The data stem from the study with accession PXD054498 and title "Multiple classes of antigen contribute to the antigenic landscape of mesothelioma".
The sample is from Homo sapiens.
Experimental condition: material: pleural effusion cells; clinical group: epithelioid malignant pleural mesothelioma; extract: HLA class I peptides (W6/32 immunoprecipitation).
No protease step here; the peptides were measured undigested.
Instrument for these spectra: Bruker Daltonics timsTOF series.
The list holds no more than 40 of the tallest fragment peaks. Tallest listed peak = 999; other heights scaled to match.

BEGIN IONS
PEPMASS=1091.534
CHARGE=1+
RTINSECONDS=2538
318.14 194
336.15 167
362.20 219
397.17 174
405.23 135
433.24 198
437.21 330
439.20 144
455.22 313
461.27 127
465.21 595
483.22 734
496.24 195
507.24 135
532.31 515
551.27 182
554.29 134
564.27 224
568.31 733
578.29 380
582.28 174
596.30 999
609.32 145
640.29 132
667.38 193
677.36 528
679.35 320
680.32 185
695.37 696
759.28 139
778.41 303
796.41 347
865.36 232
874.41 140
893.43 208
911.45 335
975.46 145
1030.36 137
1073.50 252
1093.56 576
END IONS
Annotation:
397.17: y3 +TNY
496.24: y4 +V
609.32: y5 +I
336.15: b3 +YAT
483.22: b4 +F
596.30: b5 +I
695.37: b6 +V
796.41: b7 +T
911.45: y8-17
465.21: b4-18
578.29: b5-18
677.36: b6-18
778.41: b7-18
893.43: b8-17
455.22: a4
568.31: a5
667.38: a6
1073.50: precursor-18
362.20: int TFI
433.24: int ATFI
461.27: int TFIV
First choice: YATFIVTNY
Assignment confidence: secure, 99%
Formula: C53H74N10O15; Theoretical neutral mass: 1090.5335 Da; Share of listed intensity explained: 65%; Bonds covered: 5 of 8; Protein: NmrA-like family domain-containing protein 1 (NMRAL1, Q9HBL8); Taxon: Homo sapiens; Precursor neutral mass: 1090.527 Da; Order not fixed by the main ion series: Y1-T3, N8-Y9